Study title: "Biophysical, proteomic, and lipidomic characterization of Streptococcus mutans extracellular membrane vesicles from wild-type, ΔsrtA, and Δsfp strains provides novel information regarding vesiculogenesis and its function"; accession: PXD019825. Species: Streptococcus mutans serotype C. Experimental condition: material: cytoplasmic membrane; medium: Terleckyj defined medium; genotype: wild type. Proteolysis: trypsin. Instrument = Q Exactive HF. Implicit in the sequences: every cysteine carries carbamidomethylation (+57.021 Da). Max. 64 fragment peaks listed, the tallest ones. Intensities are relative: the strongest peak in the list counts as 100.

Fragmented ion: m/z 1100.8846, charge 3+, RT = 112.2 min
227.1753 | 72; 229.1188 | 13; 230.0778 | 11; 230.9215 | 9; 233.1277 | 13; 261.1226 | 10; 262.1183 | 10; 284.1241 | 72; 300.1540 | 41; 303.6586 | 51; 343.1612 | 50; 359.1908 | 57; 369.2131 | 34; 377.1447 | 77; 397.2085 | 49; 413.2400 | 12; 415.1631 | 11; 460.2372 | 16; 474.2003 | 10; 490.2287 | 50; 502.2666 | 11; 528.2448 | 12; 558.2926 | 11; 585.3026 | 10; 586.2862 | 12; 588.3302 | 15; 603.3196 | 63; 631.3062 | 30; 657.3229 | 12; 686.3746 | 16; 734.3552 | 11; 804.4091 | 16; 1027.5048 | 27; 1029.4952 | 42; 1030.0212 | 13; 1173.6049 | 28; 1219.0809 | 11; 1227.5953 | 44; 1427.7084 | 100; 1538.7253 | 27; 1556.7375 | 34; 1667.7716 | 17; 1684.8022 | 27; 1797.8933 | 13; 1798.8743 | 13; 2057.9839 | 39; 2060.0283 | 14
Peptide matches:
1. ILFNDIMPADLPYLQEPNNANLTDKTPDK - 0.90
Mods: none; Monoisotopic mass: 3299.6384 Da; Mass error: -1.9 ppm; Matched intensity: 81%; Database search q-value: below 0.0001; Organism: Streptococcus mutans; Observed mass: 3299.632 Da; Order not shown by the fragments: F3-D5, I6-M7, P8-L11, P12-Y13, P17-L22, T23-D24, P27-K29
Interpreted peaks:
227.1753 | 72 (b(2)); 229.1188 | 13 (int(DI)); 230.0778 | 11 (int(ND)); 230.9215 | 9 (?); 233.1277 | 13 (int(PY-CO)); 261.1226 | 10 (int(PY)); 262.1183 | 10 (int(FN)); 284.1241 | 72 (int(PAD)); 300.1540 | 41 (int(ADL)); 303.6586 | 51 (?); 343.1612 | 50 (int(NDI)); 359.1908 | 57 (y(3)); 369.2131 | 34 (?); 377.1447 | 77 (int(FND)); 397.2085 | 49 (int(PADL)); 413.2400 | 12 (?); 415.1631 | 11 (int(MPAD)); 460.2372 | 16 (y(4)); 474.2003 | 10 (int(NDIM)); 490.2287 | 50 (int(LFND)); 502.2666 | 11 (int(PYLQ)); 528.2448 | 12 (?); 558.2926 | 11 (?); 585.3026 | 10 (b(5)-H2O); 586.2862 | 12 (b(5)-NH3); 588.3302 | 15 (y(5)); 603.3196 | 63 (b(5)); 631.3062 | 30 (int(PYLQE)); 657.3229 | 12 (y(12)-NH3 2+); 686.3746 | 16 (?); 734.3552 | 11 (?); 804.4091 | 16 (y(7)); 1027.5048 | 27 (?); 1029.4952 | 42 (y(18) 2+); 1030.0212 | 13 (?); 1173.6049 | 28 (?); 1219.0809 | 11 (y(22)-NH3 2+); 1227.5953 | 44 (y(22) 2+); 1427.7084 | 100 (y(13)); 1538.7253 | 27 (y(14)-H2O); 1556.7375 | 34 (y(14)); 1667.7716 | 17 (y(15)-NH3); 1684.8022 | 27 (y(15)); 1797.8933 | 13 (y(16)); 1798.8743 | 13 (?); 2057.9839 | 39 (y(18)); 2060.0283 | 14 (?)